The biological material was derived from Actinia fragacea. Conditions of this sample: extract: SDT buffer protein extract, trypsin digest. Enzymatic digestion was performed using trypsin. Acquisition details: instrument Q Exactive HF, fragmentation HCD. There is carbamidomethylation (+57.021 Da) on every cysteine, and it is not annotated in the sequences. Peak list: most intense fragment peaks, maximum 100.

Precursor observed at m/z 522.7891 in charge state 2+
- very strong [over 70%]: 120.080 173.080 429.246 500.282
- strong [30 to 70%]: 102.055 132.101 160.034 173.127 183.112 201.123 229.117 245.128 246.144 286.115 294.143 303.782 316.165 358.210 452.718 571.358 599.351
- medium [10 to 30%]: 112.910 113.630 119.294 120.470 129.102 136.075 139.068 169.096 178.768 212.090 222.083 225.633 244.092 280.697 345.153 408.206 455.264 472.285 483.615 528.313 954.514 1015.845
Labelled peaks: y1 at 132.10, y2 at 246.14, b2 at 169.10, b3 at 316.17, b4 at 429.25, b5 at 500.28, b6 at 599.35, y2-17 at 229.12, a5 at 472.29, a6 at 571.36, int. PFL at 358.21, int. PFLAV at 528.31, imm(E) at 102.06, imm(F) at 120.08
Interpretation: APFLAVAENL, 99%
Formula: C49H77N11O14 | Calculated monoisotopic mass: 1043.5651 Da | Precursor mass error: -1.4 ppm | Bond coverage: 7 of 9 | Source protein: Uncharacterized protein LOC116291996 (LOC116291996, A0A6P8HGW9) | Position in protein: 167-176 | Precursor neutral mass: 1043.564 Da